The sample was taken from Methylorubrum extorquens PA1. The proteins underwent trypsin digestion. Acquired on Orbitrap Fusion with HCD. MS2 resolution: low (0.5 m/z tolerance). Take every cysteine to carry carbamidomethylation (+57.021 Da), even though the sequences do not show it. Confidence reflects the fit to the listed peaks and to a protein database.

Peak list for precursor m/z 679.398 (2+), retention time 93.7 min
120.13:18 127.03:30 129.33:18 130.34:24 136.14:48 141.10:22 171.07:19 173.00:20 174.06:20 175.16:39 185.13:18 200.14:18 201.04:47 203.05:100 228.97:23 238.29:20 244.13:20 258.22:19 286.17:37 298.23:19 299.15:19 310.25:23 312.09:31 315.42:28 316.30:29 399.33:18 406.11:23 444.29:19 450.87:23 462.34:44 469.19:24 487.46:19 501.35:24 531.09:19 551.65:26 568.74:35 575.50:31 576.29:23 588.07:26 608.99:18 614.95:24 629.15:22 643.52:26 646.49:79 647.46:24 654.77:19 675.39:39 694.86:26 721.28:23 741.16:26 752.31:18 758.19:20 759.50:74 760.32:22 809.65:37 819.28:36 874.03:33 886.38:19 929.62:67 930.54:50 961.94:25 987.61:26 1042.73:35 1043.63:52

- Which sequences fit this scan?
  AMILGLLAIGETR 0.99

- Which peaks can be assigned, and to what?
  - 175.16: y1 or a2
- 185.13: b2-H2O
- 203.05: b2
- 258.22: y2-H2O
- 298.23: b3-H2O
- 316.30: b3
- 444.29: y4-H2O
- 462.34: y4
- 575.50: y5
- 646.49: y6
- 647.46: y6 isotope
- 759.50: y7
- 760.32: y7 isotope
- 929.62: y9
- 930.54: y9 isotope
- 1042.73: y10

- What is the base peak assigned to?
  At m/z 203.05 the ion is b2, which denotes the first 2 residues (AM), charge 1+.

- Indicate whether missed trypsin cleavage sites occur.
  It has none.

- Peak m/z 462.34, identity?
  m/z 462.34: y4, the last 4 residues (GETR), charge 1+.